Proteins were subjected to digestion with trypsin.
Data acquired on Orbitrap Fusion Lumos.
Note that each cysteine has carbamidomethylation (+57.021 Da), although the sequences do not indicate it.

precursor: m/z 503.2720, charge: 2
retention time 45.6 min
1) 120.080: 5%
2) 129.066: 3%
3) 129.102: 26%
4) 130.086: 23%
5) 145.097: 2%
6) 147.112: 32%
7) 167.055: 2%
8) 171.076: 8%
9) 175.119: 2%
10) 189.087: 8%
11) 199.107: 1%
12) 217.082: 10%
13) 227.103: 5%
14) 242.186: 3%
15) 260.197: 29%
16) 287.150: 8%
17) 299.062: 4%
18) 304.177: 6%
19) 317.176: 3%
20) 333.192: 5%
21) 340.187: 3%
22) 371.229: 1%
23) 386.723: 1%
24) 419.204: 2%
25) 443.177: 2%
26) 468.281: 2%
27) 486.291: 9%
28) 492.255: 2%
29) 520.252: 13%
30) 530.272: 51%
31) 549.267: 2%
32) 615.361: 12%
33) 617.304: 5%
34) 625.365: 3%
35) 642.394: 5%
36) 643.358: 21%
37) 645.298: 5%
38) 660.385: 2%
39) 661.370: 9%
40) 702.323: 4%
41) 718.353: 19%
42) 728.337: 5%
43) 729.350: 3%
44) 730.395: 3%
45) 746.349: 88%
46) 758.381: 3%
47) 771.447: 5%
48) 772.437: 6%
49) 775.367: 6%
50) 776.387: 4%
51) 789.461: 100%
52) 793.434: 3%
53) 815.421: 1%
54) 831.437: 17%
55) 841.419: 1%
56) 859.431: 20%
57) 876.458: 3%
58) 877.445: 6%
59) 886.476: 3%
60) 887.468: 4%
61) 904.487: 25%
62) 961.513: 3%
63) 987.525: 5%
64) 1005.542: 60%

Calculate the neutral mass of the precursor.
1004.529 Da, obtained as 2 × (m/z − 1.00728).

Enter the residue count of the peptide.
The peptide has 8 residues.

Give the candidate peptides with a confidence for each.
- TDFRPELK	99%

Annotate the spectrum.
F immonium: 120.080
y1-H2O: 129.102
y1-NH3: 130.086
y1: 147.112
a2: 189.087
internal PE-CO: 199.107
b2: 217.082
internal PE: 227.103
y2-H2O: 242.186
y2: 260.197
internal FR: 304.177
internal PEL: 340.187
y3-H2O: 371.229
y6-NH3(2+): 386.723
internal DFR: 419.204
y4-H2O: 468.281
y4: 486.291
a4: 492.255
b4: 520.252
internal FRPE: 530.272
b5: 617.304
y5-NH3: 625.365
y5: 642.394
a6: 718.353
b6-H2O: 728.337
b6: 746.349
y6-H2O: 771.447
y6-NH3: 772.437
y6: 789.461
a7: 831.437
b7-H2O: 841.419
b7: 859.431
y7-H2O: 886.476
y7-NH3: 887.468
y7: 904.487
parent: 1005.542

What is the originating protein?
Uncharacterized protein (g.34950, A0A1B6FGN3, Cuerna arida), residues 314 to 321; the same sequence is also encoded elsewhere (other genes: 1).

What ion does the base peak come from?
At m/z 789.461: y6, corresponding to the last 6 residues (FRPELK), charge 1+.